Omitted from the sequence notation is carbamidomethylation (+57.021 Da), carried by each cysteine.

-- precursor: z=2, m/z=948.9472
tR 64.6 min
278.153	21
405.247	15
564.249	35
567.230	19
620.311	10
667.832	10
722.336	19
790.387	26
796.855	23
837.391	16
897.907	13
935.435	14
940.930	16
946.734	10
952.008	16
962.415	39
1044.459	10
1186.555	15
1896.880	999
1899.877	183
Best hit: GMEFVFNHVDTSEVTGK - 0.90
Mods: none
Elemental formula: C83H125N21O28S
Theoretical neutral mass: 1895.8724 Da
Precursor mass error: +3.9 ppm
Explained intensity: 76%
Bonds covered: 5 of 16
Order not fixed by the main ion series: G1-E3, F4-V5, N7-H8, V9-V14, T15-K17
Peaks accounted for: b5+ (564.25), y14++ (790.39), b14++ (796.86), b8+ (962.42), b9-NH3+ (1044.46), y11+ (1186.56), precursor+ (1896.88)

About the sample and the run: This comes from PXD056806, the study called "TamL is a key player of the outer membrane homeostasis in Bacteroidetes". Organism: Flavobacterium johnsoniae. The sample: medium: CYE medium. The protease used was trypsin. Mass spectrometer used: timsTOF Pro.